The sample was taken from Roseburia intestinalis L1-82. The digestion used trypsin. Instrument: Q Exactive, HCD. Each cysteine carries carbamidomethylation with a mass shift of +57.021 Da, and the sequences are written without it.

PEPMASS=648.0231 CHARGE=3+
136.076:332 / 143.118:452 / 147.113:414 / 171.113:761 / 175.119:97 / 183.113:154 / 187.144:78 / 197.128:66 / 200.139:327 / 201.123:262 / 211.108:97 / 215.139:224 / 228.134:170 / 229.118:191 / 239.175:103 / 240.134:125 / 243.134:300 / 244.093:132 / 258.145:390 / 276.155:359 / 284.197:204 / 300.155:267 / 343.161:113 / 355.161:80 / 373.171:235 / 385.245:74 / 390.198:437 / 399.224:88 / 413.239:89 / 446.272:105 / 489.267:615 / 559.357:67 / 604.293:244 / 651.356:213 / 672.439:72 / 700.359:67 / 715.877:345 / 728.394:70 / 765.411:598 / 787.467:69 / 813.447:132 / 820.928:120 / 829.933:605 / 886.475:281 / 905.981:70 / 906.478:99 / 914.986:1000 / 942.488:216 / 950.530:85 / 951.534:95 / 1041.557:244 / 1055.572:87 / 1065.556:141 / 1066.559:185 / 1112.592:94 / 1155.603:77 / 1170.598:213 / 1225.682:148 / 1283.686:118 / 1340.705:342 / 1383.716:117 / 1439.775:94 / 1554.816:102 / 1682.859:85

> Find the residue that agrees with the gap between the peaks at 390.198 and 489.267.
Measured gap 99.069 versus residue mass 99.068: a match to valine (V).

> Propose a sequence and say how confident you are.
{"IGLEVESVREIIDVNEK": "99%"}

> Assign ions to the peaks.
| m/z | ion |
|---|---|
| 147.113 | y1 |
| 276.155 | y2 |
| 390.198 | y3 |
| 489.267 | y4 |
| 604.293 | y5 |
| 651.356 | y11^2+ |
| 715.877 | y12^2+ |
| 765.411 | y13^2+ |
| 829.933 | y14^2+ |
| 886.475 | y15^2+ |
| 914.986 | y16^2+ |
| 171.113 | b2 |
| 284.197 | b3 |
| 413.239 | b4 |
| 1112.592 | b10 |
| 1225.682 | b11 |
| 258.145 | y2-H2O |
| 373.171 | y3-NH3 |
| 1283.686 | y11-H2O |
| 820.928 | y14-H2O^2+ |
| 905.981 | y16-H2O^2+ |
| 906.478 | y16-NH3^2+ |
| 143.118 | a2 |
| 385.245 | a4 |
| 201.123 | EV-CO internal |
| 211.108 | EV-H2O internal |
| 215.139 | LE-CO internal |
| 229.118 | EV internal |
| 243.134 | LE internal |
| 244.093 | NE internal |
| 300.155 | GLE internal |
| 399.224 | GLEV internal |
Probably co-isolated: NLDYDLIITGR, 2+, precursor 646.85. Ions: y1 175.119, b2 228.134, b3 343.161, y4 446.272, y5 559.357, y6 672.439, y7 787.467, y8 950.530, y9 1065.556